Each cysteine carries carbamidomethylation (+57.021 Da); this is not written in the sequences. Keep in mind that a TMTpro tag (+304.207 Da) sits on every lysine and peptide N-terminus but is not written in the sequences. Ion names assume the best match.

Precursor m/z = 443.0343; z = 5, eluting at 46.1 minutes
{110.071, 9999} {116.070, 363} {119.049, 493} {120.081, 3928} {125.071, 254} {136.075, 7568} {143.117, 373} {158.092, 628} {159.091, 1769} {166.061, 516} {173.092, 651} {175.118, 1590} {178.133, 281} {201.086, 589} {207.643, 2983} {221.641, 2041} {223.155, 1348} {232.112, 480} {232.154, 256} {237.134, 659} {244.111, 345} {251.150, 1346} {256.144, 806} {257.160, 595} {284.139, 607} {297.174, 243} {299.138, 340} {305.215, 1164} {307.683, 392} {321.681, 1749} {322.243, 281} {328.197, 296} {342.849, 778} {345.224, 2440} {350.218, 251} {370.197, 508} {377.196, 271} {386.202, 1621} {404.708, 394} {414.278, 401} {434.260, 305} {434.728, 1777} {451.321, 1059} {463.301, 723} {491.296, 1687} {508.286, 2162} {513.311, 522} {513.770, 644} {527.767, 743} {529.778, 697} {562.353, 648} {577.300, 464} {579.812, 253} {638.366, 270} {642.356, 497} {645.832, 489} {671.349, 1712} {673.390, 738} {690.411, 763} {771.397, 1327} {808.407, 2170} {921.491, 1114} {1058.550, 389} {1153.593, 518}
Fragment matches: 175.12 = y(1) | 345.22 = y(3) | 508.29 = y(4) | 671.35 = y(5) | 808.41 = y(6) | 404.71 = y(6)(2+) | 921.49 = y(7) | 1058.55 = y(8) | 529.78 = y(8)(2+) | 221.64 = b(1)(2+) | 513.31 = b(2) | 257.16 = b(2)(2+) | 642.36 = b(3) | 321.68 = b(3)(2+) | 771.40 = b(4) | 386.20 = b(4)(2+) | 434.73 = b(5)(2+) | 527.77 = b(6)(2+) | 1153.59 = b(7) | 577.30 = b(7)(2+) | 645.83 = b(8)(2+) | 158.09 = y(1)-17 | 328.20 = y(3)-17 | 377.20 = b(4)-18(2+) | 414.28 = a(1) | 173.09 = internal AE-28 | 201.09 = internal AE | 223.16 = internal HL-28 | 237.13 = internal VH | 251.15 = internal HL | 256.14 = internal PW-28 | 284.14 = internal PW | 350.22 = internal VHL | 110.07 = imm H | 136.08 = imm Y | 159.09 = imm W | 305.22 = intact tag
First choice: HAEEPWVHLHYYGLR
P(correct): 99%
Monoisotopic mass: 2210.1346 Da; Precursor error: +0.2 ppm; Explained intensity: 73%; Backbone bonds with an ion: 13 of 14; Species: Homo sapiens; Order not shown by the fragments: G13-L14

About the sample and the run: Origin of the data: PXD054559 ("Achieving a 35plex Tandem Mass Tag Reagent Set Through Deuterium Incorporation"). Species: Homo sapiens. Sample conditions: material: cells. The proteins underwent trypsin digestion. The peptide ions were fragmented by HCD.